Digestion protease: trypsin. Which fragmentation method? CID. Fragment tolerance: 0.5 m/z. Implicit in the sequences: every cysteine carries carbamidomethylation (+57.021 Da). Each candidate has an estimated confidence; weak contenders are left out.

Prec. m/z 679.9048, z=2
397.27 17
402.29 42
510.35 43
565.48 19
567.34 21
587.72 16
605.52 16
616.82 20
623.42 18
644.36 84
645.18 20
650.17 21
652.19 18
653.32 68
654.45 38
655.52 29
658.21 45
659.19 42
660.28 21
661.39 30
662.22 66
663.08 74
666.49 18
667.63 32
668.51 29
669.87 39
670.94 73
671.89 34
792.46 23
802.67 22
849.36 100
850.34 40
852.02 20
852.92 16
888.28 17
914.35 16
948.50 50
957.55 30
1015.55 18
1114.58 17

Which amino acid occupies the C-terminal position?
That is lysine (K).

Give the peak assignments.
y8 849.36, p-18^2 670.94, y9 948.50, b5 510.35, y4 402.29, y8 13C 850.34, b9 957.55, y7 792.46, b6 567.34, y5 565.48, y12^2 623.42

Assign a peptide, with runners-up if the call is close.
LALLVGINYPGTK 0.99

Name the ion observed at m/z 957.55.
m/z 957.55, ion b9, the first 9 residues (LALLVGINY), charge 1+.